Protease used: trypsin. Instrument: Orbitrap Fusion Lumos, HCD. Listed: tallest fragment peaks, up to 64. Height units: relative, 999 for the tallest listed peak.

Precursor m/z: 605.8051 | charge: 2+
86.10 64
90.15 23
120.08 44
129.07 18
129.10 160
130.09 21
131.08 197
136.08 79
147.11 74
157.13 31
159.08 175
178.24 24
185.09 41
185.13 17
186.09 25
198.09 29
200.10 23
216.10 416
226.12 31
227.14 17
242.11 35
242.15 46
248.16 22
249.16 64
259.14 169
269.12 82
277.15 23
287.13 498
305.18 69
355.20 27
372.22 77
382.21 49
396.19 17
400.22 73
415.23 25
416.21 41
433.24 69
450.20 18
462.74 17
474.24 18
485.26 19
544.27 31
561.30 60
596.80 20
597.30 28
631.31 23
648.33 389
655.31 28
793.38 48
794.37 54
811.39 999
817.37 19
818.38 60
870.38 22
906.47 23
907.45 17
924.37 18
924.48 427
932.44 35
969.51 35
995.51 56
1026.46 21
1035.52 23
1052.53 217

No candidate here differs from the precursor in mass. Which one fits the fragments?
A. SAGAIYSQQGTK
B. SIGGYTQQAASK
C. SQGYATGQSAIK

SAGAIYSQQGTK, choice A. For the b and y ions, the match counts are 15 for A, 2 for B and 3 for C.

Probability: 0.99
Assignments: L/I immonium (86.10), int. AG (129.07), y1-H2O (129.10), y1-NH3 (130.09), a2 (131.08), Y immonium (136.08), y1 (147.11), int. AI-CO (157.13), b2 (159.08), int. AI (185.13), int. QG (186.09), b3-H2O (198.09), int. AGA (200.10), b3 (216.10), int. GAI (242.15), y2 (248.16), int. IY-CO (249.16), a4 (259.14), b4-H2O (269.12), int. IY (277.15), b4 (287.13), y3 (305.18), a5 (372.22), b5-H2O (382.21), b5 (400.22), y4-H2O (415.23), y4-NH3 (416.21), y4 (433.24), y8++ (462.74), y5-NH3 (544.27), y5 (561.30), precursor-H2O++ (596.80), precursor-H2O++ iso1 (597.30), y6 (648.33), y7-H2O (793.38), y7-NH3 (794.37), y7 (811.39), y8-H2O (906.47), y8-NH3 (907.45), y8 (924.48), y9 (995.51), y10-NH3 (1035.52), y10 (1052.53)